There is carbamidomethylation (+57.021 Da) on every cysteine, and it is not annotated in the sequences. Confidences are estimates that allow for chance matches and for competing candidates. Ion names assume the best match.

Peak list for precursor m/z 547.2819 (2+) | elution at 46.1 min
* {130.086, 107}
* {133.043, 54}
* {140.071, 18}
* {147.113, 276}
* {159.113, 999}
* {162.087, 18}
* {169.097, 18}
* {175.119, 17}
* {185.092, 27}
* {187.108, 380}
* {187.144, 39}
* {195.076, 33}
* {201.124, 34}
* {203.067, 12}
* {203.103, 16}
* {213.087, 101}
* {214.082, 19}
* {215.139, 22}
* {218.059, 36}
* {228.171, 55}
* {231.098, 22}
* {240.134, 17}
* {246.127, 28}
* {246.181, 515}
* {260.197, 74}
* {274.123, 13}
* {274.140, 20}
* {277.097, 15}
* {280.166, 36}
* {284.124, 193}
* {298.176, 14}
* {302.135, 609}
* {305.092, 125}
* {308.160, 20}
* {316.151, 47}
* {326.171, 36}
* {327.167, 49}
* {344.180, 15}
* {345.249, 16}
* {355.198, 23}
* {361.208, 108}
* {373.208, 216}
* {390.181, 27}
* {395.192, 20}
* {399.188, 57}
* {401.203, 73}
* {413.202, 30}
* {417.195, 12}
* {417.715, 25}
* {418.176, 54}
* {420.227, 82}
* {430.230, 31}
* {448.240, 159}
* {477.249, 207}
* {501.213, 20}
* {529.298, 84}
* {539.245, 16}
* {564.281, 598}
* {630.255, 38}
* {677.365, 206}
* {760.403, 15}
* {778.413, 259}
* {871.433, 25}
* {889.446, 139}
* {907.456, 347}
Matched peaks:
147.113	y1
260.197	y2
420.227	y3
477.249	y4
564.281	y5
677.365	y6
778.413	y7
907.456	y8
187.108	b2
316.151	b3
417.195	b4
130.086	y1-NH3
760.403	y7-H2O
889.446	y8-H2O
169.097	b2-H2O
399.188	b4-H2O
159.113	a2
187.144	internal TI-CO
201.124	internal IS
203.103	internal ET-CO
213.087	internal ET-H2O
215.139	internal TI
218.059	internal GC
231.098	internal ET
246.127	internal CL-CO
274.123	internal CL
305.092	internal SGC
326.171	internal ETI-H2O
344.180	internal ETI
418.176	internal ISGC
133.043	imm(C(cam))
Candidates, best first:
* SVETISGCLK - very strong
Mods: only the fixed ones
Molecular formula: C45H80N12O17S
Calculated mass: 1092.5485 Da
Mass error: +0.7 ppm
Intensity explained: 63%
Backbone bonds with an ion: 8 of 9
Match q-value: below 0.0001
Species: Cajanus cajan
Precursor neutral mass: 1092.549 Da
Order taken from the database: S1-V2

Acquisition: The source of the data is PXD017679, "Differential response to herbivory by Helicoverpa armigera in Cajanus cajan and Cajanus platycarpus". Species sampled: Cajanus cajan. Recorded for this sample: material: leaf. Cleaved with trypsin. The instrument was Q Exactive HF.